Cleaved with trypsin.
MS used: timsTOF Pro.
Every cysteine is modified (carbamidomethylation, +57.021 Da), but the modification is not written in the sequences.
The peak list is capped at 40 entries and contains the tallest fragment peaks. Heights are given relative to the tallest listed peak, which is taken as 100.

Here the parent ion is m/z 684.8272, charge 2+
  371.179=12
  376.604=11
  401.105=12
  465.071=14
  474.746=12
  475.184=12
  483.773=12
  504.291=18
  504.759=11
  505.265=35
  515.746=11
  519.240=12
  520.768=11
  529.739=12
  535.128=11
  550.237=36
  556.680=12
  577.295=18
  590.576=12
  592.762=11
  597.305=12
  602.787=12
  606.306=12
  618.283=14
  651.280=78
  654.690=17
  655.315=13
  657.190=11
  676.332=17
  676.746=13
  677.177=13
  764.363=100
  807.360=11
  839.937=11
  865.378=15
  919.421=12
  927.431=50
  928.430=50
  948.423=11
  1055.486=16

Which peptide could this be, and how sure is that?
{"ALEQYLTTCNR": "99%"}

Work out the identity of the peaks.
519.240 -> y8-H2O^2+; 550.237 -> y4; 592.762 -> y9^2+; 651.280 -> y5; 764.363 -> y6; 927.431 -> y7; 928.430 -> y7 isotope; 1055.486 -> y8

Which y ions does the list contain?
y4, y5, y6, y7, y8 and y9.

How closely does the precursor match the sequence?
Theoretical m/z = 684.8325, thus error = -7.7 ppm.